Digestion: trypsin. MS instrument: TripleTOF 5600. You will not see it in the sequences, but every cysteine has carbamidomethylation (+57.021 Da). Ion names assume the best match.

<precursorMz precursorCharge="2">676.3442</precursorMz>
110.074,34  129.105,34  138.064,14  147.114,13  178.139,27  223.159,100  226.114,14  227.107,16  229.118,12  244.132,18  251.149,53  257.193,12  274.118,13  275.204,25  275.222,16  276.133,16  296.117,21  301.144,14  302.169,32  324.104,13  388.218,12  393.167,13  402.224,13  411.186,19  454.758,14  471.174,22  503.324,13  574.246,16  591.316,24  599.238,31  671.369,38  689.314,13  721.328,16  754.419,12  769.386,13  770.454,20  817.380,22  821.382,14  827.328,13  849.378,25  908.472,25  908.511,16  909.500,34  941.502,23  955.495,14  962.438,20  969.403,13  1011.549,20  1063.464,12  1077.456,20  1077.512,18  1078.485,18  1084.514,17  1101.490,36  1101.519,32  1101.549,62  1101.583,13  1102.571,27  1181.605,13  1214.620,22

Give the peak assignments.
147.114 -> y1 +K | 275.204 -> y2 +K | 503.324 -> y4 +ID | 941.502 -> y7 +YFQ | 1101.549 -> y8 +C | 1214.620 -> y9 +I | 251.149 -> b2 +HI | 411.186 -> b3 +C | 574.246 -> b4 +Y | 849.378 -> b6 +FQ | 962.438 -> b7 +I | 1084.514 -> y8-17 | 393.167 -> b3-18 | 223.159 -> a2 | 821.382 -> a6 | 471.174 -> CYF internal | 110.074 -> imm H

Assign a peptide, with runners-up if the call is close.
{"HICYFQIDKK": "confident"}

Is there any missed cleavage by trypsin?
The sequence shows 1: after K9.

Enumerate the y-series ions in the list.
y1, y2, y4, y7, y8 and y9.

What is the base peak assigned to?
m/z 223.159, ion a2, the first 2 residues (HI), charge 1+, minus CO.